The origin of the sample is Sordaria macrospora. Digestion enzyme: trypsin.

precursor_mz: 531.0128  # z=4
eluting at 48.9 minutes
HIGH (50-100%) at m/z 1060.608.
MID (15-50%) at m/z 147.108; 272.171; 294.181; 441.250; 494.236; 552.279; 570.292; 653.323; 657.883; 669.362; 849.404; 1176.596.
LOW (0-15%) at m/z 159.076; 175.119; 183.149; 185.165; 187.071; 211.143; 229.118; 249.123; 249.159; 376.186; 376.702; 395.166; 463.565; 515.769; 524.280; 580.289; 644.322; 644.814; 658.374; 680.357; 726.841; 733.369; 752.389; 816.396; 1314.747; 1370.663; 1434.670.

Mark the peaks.
294.181: y2; 441.250: y3; 570.292: y4; 669.362: y5; 816.396: y6; 187.071: b2; 395.166: b4; 494.236: b5; 524.280: b10++; 1176.596: b11; 653.323: b12++; 726.841: b13++; 552.279: y4-H2O; 515.769: b10-NH3++; 580.289: b11-NH3++; 644.322: b12-H2O++; 644.814: b12-NH3++; 1434.670: b13-H2O; 159.076: a2; 183.149: PL-CO internal; 211.143: PL internal; 229.118: VE internal; 376.186: VEF internal

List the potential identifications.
{"DAAHVKPLTNEEM[Oxidation]VEFFK": "99%"}

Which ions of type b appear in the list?
b2, b4, b5, b10, b11, b12 and b13.